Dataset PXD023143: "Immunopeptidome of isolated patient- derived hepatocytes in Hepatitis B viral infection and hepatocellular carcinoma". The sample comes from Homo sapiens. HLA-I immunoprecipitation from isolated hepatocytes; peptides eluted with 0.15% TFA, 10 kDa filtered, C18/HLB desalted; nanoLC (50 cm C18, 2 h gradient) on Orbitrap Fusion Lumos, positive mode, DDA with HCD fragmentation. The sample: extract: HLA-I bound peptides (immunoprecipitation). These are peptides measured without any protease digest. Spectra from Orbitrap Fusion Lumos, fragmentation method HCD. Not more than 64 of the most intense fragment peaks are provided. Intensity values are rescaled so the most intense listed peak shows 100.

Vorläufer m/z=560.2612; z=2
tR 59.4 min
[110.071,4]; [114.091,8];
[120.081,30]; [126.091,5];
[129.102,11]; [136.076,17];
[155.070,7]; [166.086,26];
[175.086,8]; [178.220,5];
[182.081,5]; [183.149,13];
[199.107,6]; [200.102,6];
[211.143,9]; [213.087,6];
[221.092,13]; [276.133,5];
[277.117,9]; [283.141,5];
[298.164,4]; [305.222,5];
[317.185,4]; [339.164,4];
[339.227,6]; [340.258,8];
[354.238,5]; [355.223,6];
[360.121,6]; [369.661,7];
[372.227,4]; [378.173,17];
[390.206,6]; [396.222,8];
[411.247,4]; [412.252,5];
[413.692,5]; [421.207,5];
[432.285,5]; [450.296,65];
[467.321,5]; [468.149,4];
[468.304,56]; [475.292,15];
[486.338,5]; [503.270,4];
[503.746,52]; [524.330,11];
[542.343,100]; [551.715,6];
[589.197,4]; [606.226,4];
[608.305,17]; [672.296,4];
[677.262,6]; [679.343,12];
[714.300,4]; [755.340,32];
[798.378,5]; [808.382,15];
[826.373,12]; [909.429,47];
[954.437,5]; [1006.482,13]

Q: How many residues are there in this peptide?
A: Length: 10 residues.

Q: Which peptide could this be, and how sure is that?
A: LPNAPDM[Oxidation]AQF, probability 0.99

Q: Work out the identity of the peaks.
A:
166.086,y1
211.143,b2
396.222,b4
608.305,b6
755.340,b7
826.373,b8
954.437,b9
276.133,y2-H2O
277.117,y2-NH3
183.149,a2
798.378,a8
120.081,F immonium

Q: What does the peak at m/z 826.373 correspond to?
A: The ion observed at m/z 826.373 is b8. It represents the first 8 residues (LPNAPDMA), charge 1+.